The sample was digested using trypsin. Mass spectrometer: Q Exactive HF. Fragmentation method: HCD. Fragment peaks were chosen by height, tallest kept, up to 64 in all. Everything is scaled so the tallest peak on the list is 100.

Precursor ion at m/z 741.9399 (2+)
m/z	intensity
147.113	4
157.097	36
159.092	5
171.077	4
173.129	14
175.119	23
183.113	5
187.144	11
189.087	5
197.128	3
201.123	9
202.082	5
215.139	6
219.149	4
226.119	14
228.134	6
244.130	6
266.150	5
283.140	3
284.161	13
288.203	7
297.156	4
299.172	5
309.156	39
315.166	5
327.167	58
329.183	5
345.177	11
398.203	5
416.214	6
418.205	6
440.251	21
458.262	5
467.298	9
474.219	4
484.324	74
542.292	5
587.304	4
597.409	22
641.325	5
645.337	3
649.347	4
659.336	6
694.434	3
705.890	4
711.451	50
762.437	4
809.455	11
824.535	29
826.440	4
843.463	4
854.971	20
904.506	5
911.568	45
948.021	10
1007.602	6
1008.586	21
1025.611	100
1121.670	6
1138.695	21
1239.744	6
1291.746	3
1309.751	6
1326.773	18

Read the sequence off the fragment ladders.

The 2+ precursor ion, m/z 741.9399, has neutral mass 1481.865 Da.

Stepping through the y ions from the C-terminus, beginning from water plus a proton (19.018):
y1 175.119: +156.101 = R
y2 288.203: +113.084 = L/I
y4 484.324: +196.121 = a gap that could be P + V
y5 597.409: +113.085 = L/I
y6 711.451: +114.042 = N
y7 824.535: +113.084 = L/I
y8 911.568: +87.033 = S
y9 1025.611: +114.043 = N
y10 1138.695: +113.084 = L/I
y11 1239.744: +101.049 = T
y12 1326.773: +87.029 = S
What remains between the final y ion and the whole peptide (MH+)? 156.10 = a gap that could be R, or G + V

b series, read from the N-terminus, starting from a proton (1.007):
b ion 157.097: +156.090 = a gap that could be R, or G + V
b ion 244.130: +87.033 = S
b ion 345.177: +101.047 = T
b ion 458.262: +113.085 = L/I
b ion 659.336: +201.074 = a gap that could be N + S

Sequence with mass gaps: [156.090 Da]STLNSLNL[196.121 Da]LR. Leu and Ile weigh the same, so both are written L.

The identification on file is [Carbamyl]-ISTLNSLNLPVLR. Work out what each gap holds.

156.090: [Carbamyl]-I, 156.090 by calculation
196.121: PV, 196.121 by calculation
The peptide's calculated mass is 1481.857 Da.

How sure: fairly high, 90%
Assigned peaks: 175.119 = y1 | 288.203 = y2 | 484.324 = y4 | 597.409 = y5 | 711.451 = y6 | 824.535 = y7 | 911.568 = y8 | 1025.611 = y9 | 1138.695 = y10 | 1239.744 = y11 | 1326.773 = y12 | 157.097 = b1 | 244.130 = b2 | 345.177 = b3 | 458.262 = b4 | 659.336 = b6 | 467.298 = y4-NH3 | 1007.602 = y9-H2O | 1008.586 = y9-NH3 | 1121.670 = y10-NH3 | 1309.751 = y12-NH3 | 226.119 = b2-H2O | 327.167 = b3-H2O | 440.251 = b4-H2O | 641.325 = b6-H2O | 171.077 = int ST-H2O | 173.129 = int SL-CO | 183.113 = int SL-H2O | 187.144 = int TL-CO | 189.087 = int ST | 197.128 = int PV | 201.123 = int SL | 202.082 = int NS | 215.139 = int TL | 228.134 = int LN | 297.156 = int LNS-H2O | 315.166 = int LNS | 329.183 = int TLN | 416.214 = int STLN